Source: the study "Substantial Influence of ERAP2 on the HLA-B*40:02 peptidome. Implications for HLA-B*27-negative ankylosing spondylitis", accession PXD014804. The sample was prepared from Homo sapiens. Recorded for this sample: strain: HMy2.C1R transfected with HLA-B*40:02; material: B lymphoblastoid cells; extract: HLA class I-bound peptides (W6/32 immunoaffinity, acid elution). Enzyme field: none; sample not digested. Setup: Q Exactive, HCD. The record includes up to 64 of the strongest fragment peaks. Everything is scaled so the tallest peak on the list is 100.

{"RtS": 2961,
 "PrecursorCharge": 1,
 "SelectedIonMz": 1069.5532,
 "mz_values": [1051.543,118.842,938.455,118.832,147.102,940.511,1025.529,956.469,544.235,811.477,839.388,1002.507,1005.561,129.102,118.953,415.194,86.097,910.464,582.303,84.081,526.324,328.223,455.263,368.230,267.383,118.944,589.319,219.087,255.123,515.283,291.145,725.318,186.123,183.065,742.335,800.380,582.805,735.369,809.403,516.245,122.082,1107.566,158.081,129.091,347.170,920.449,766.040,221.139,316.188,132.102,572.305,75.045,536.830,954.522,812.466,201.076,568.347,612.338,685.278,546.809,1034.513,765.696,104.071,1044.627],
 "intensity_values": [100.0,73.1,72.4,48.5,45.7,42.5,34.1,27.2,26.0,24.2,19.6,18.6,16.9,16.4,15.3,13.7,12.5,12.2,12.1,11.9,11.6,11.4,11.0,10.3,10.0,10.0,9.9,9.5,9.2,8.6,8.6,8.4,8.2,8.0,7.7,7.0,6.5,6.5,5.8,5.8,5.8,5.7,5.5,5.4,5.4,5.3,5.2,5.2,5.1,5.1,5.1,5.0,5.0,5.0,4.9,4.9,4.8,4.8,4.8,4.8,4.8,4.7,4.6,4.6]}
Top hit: DEKEISHVL
Probability correct: 0.95
Not ruled out: none in contention
Theoretical neutral mass: 1068.5451 Da
Cleavages seen: 6 of 8
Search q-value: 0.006
Protein match: U3 small nucleolar RNA-associated protein 15 homolog (UTP15, Q8TED0)
Residues: 414-422
What each peak is: 84.081 -> immonium K-NH3, 86.097 -> immonium L/I, 132.102 -> y_1, 368.230 -> y_3, 455.263 -> y_4, 568.347 -> y_5, 839.388 -> b_7, 910.464 -> a_8, 920.449 -> b_8-H2O, 938.455 -> b_8, 954.522 -> y_8, 1051.543 -> parent-H2O
Likely co-fragmented peptide: EEREPTPVL, charge 1, m/z 1069.56; its peaks: 328.223 -> y_3, 415.194 -> b_3, 526.324 -> y_5, 544.235 -> b_4, 742.335 -> b_6, 940.511 -> y_8